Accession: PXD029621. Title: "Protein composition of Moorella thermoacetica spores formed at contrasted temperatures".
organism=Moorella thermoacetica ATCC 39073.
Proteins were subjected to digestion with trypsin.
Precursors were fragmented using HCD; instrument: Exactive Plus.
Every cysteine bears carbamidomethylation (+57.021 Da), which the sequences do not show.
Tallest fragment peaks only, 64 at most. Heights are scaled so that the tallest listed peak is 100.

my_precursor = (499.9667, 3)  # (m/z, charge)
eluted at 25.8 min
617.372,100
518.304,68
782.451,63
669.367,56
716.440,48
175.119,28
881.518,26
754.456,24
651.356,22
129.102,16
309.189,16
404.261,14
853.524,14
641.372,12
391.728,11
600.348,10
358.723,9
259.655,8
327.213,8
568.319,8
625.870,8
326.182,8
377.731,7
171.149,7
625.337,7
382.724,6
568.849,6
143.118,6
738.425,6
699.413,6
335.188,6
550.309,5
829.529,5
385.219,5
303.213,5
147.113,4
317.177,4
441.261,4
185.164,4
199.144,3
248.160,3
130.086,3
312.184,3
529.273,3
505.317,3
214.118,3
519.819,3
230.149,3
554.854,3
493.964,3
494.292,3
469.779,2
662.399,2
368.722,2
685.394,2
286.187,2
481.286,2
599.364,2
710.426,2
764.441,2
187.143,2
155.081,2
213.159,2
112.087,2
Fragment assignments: y1 175.119, y2 303.213, y3 404.261, y4 518.304, y4²⁺ 259.655, y5 617.372, y5²⁺ 309.189, y6 716.440, y6²⁺ 358.723, y7 829.529, b3 327.213, b5 481.286, b6 568.319, b7 669.367, b7²⁺ 335.188, b8 782.451, b8²⁺ 391.728, b9 881.518, b9²⁺ 441.261, y2-NH3 286.187, y5-H2O 599.364, y5-NH3 600.348, y6-NH3 699.413, b6-H2O 550.309, b7-H2O 651.356, b7-H2O²⁺ 326.182, b8-H2O 764.441, b8-H2O²⁺ 382.724, a2 143.118, a7 641.372, a8 754.456, a9 853.524, precursor-H2O³⁺ 493.964, precursor-NH3³⁺ 494.292, internal-PG 155.081, internal-VV-CO 171.149, internal-LV-CO 185.164, internal-VV 199.144, internal-LV 213.159, internal-VN 214.118, internal-TK 230.149, Imm-R-NH3 112.087
Candidates:
- GIRPGSTLVVNTKR (0.99)
Modified residues: none; Molecular formula: C64H116N22O19; Matched intensity: 86%; Observed mass: 1496.878 Da; Residues the ladder does not order: G1-R3, P4-G5